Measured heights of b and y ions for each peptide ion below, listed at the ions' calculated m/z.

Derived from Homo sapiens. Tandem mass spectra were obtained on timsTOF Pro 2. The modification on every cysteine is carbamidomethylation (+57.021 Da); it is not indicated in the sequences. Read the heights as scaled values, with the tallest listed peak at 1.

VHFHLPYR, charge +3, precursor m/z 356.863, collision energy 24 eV
237.135, 1.00 <b2>
338.182, 0.58 <y2>
343.193, 0.58 <y5^2>
384.203, 0.64 <b3>
435.235, 0.88 <y3>
521.262, 0.11 <b4>
548.319, 0.29 <y4>
685.378, 0.45 <y5>
832.446, 0.11 <y6>

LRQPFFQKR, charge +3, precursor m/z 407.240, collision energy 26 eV
175.119, 0.18 <y1>
270.192, 0.04 <b2>
303.214, 0.34 <y2>
398.251, 0.50 <b3>
411.735, 0.38 <y6^2>
431.272, 0.04 <y3>
578.341, 1.00 <y4>
642.372, 0.14 <b5>
725.409, 0.18 <y5>
789.441, 0.16 <b6>

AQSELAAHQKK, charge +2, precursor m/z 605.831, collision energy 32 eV
287.135, 0.29 <b3>
416.178, 0.29 <b4>
529.262, 0.77 <b5>
540.325, 0.27 <y4>
600.299, 0.13 <b6>
611.362, 0.29 <y5>
682.399, 0.61 <y6>
795.484, 0.49 <y7>
808.395, 0.30 <b8>
924.526, 0.13 <y8>
1011.558, 1.00 <y9>

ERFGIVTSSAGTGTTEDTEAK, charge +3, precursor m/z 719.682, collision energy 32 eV
351.700, 0.76 <b6^2>
402.224, 0.71 <b7^2>
448.240, 1.00 <y4>
524.775, 0.12 <b10^2>
526.741, 0.56 <y10^2>
603.325, 0.16 <b5>
692.310, 0.44 <y6>
702.393, 0.11 <b6>
793.357, 0.13 <y7>
977.505, 0.29 <b9>
1005.966, 0.53 <b20^2>
1105.564, 0.14 <b11>
1109.496, 0.11 <y11>
1180.533, 0.26 <y12>